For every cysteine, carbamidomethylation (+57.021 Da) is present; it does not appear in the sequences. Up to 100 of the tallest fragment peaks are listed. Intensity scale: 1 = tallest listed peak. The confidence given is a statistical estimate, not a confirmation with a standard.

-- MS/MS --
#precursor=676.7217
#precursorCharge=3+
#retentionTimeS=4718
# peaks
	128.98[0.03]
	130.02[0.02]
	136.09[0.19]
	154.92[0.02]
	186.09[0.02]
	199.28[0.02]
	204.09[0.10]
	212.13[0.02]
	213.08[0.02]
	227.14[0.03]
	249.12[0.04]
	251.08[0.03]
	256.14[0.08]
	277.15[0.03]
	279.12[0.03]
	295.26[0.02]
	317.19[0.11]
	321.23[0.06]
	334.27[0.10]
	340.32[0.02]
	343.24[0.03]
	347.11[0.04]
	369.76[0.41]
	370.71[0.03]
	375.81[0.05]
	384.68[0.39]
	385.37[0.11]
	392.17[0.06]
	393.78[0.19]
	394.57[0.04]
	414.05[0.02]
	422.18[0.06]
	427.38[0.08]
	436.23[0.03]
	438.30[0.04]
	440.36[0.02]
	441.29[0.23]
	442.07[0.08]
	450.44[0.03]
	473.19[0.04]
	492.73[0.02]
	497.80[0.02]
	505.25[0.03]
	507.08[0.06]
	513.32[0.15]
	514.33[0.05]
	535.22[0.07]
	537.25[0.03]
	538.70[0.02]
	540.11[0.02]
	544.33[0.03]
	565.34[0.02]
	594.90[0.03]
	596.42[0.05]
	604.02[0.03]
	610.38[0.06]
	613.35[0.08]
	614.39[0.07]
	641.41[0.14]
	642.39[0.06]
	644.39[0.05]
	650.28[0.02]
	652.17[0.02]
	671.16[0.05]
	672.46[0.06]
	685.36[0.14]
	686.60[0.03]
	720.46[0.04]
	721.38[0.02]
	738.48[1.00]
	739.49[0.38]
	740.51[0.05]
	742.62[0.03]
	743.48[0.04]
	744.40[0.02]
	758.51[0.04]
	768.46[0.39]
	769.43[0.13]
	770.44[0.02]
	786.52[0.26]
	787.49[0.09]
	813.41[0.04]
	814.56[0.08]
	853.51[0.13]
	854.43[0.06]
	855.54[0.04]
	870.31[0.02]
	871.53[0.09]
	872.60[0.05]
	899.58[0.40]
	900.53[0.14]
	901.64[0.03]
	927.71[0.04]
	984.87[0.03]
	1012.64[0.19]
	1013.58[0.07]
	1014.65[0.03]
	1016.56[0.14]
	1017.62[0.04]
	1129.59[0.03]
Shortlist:
#1 RGTVVTATILYDPPAGVIGK | 0.99
Error: +0.9 ppm
Bonds covered: 11 of 19
Peak assignments:
738.48: y8
369.76: y8 2+
899.58: b9
768.46: b8-H2O
739.49: y8 13C
786.52: b8
441.29: b9-H2O 2+
1012.64: b10
136.09: imm. Y
393.78: b8 2+
513.32: b5
900.53: b9 13C
685.36: b7 or b13-H2O 2+
641.41: y7
1016.56: y10
853.51: y9
317.19: y3
204.09: y2
787.49: b8 13C
871.53: a9
427.38: y9 2+
1013.58: b10 13C
854.43: y9 13C
672.46: y13 2+
642.39: y7 13C
514.33: b5 13C
720.46: y8-H2O
1017.62: y10 13C
544.33: y6
1129.59: y11
565.34: y11 2+
721.38: y8-H2O 13C

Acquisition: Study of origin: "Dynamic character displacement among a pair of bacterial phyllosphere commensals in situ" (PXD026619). The study's record names Rhizobium sp. Leaf68 and Sphingomonas sp. Leaf257. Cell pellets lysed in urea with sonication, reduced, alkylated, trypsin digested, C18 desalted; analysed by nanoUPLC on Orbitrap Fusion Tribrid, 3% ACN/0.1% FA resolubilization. Proteins were digested with trypsin. The spectra come from Orbitrap Fusion, and fragmentation was by HCD. Fragment m/z values are accurate only to about 0.5.